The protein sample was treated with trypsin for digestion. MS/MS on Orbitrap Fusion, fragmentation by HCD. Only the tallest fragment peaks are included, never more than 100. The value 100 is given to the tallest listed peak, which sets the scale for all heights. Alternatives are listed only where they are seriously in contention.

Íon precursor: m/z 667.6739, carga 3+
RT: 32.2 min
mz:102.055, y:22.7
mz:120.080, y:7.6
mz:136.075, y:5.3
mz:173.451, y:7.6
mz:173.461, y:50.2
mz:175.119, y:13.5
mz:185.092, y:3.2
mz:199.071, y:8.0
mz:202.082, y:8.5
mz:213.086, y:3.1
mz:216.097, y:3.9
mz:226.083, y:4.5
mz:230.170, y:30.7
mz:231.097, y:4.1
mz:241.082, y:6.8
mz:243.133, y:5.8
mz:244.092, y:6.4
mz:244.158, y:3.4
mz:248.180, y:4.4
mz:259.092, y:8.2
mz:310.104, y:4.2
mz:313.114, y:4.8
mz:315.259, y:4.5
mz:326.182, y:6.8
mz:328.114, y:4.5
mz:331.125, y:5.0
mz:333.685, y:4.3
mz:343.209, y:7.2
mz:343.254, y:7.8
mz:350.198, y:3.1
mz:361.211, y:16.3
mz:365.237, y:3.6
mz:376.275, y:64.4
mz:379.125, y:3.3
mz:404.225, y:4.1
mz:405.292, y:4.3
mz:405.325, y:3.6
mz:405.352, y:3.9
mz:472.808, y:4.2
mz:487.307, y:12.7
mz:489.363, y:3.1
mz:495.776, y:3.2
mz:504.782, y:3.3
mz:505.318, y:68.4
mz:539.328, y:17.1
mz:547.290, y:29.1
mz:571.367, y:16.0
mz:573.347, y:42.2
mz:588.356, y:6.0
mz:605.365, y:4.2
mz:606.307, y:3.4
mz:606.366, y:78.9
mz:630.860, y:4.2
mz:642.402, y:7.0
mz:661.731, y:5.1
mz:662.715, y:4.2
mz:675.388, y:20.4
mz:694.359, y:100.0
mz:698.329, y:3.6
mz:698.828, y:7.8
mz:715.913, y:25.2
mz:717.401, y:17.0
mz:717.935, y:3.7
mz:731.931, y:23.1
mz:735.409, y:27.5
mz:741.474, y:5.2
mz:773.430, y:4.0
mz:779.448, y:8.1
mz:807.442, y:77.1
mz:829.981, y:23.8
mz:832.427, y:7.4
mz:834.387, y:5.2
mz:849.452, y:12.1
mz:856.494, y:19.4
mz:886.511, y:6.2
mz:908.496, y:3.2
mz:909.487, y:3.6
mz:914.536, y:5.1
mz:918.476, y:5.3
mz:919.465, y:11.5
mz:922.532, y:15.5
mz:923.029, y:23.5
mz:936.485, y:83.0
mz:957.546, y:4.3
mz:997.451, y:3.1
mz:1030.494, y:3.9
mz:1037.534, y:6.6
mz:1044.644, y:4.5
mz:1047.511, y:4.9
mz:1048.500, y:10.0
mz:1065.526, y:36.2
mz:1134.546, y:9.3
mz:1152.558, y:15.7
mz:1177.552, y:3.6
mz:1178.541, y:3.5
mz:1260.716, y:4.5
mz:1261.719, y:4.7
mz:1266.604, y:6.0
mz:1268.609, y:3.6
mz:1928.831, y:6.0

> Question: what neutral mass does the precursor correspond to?
In daltons, 2000.000, from (m/z − 1.00728) × 3.

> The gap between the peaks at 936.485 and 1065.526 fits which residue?
A gap of 129.041 fits glutamate (E), residue mass 129.043.

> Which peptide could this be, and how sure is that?
[+229.1629]-MWFLEESNETEK[+229.1629]
Est. probability: 99%
Other possibilities: none

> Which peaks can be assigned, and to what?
{"Imm-E": 102.055, "Imm-F": 120.080, "internal SN": 202.082, "internal ET-H2O": 213.086, "internal NE-CO": 216.097, "internal NE-H2O": 226.083, "intact tag": 230.170, "internal ET": 231.097, "internal EE-H2O": 241.082, "internal LE": 243.133, "internal NE": 244.092, "y2-H2O 2+": 244.158, "internal EE": 259.092, "internal ESN-H2O": 313.114, "internal ESN": 331.125, "b1": 361.211, "y1": 376.275, "y2-H2O": 487.307, "y2": 505.318, "b2": 547.290, "y3-H2O": 588.356, "y3": 606.366, "b3": 694.359, "y4-H2O": 717.401, "y4": 735.409, "a4": 779.448, "b4": 807.442, "y5-NH3": 832.427, "y5": 849.452, "a5": 908.496, "b5-H2O": 918.476, "y6-NH3": 919.465, "b5": 936.485, "a6": 1037.534, "b6-H2O": 1047.511, "y7-NH3": 1048.500, "b6": 1065.526, "b7-H2O": 1134.546, "b7": 1152.558, "y8-NH3": 1177.552, "b8": 1266.604}

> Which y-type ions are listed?
y1, y2, y3, y4 and y5.